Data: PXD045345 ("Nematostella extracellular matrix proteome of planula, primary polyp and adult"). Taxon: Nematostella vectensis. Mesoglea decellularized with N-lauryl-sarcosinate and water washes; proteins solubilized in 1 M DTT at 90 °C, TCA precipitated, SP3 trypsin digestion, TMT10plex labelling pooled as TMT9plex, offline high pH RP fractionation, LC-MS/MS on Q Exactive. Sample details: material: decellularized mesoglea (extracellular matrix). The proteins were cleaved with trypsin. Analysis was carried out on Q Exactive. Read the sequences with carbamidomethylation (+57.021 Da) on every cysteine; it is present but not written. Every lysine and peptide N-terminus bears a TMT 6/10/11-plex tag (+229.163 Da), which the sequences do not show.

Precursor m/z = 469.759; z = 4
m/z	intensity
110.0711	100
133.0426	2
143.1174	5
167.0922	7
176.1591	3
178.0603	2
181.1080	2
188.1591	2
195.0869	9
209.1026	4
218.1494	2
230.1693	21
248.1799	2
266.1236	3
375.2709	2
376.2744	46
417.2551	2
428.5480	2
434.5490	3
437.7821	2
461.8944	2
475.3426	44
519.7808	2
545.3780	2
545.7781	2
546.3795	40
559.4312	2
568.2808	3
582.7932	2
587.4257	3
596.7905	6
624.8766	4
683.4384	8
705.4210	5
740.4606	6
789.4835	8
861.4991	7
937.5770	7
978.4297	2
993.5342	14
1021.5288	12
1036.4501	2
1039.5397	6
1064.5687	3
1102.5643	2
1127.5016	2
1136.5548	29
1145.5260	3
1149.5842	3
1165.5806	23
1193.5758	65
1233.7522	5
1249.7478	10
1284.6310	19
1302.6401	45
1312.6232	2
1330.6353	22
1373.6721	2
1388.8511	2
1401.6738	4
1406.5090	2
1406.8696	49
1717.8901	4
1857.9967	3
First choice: KCNCN(deam)GHAVK
Posterior probability: 99%
Formula: C70[13C]12H137N20[15N]3O22S2
Matched intensity: 74%
Protein's organism: Nematostella vectensis
Neutral mass: 1875.007 Da
Fragment annotation: 110.07 is imm. H | 1193.58 is b6 | 376.27 is y1 | 1302.64 is a7 | 475.34 is y2 | 546.38 is y3 | 1136.55 is b5 | 1165.58 is a6 | 1330.64 is b7 | 230.17 is tag ion | 993.53 is a4 | 1021.53 is b4 | 195.09 is internal-GH | 683.44 is y4 | 167.09 is internal-GH-CO | 861.50 is b3 | 740.46 is y5 | 209.10 is internal-HA | 1401.67 is b8 | 587.43 is b1 | 266.12 is internal-GHA | 133.04 is imm. C(cam) | 559.43 is a1 | 1373.67 is a8 | 181.11 is internal-HA-CO | 1312.62 is b7-H2O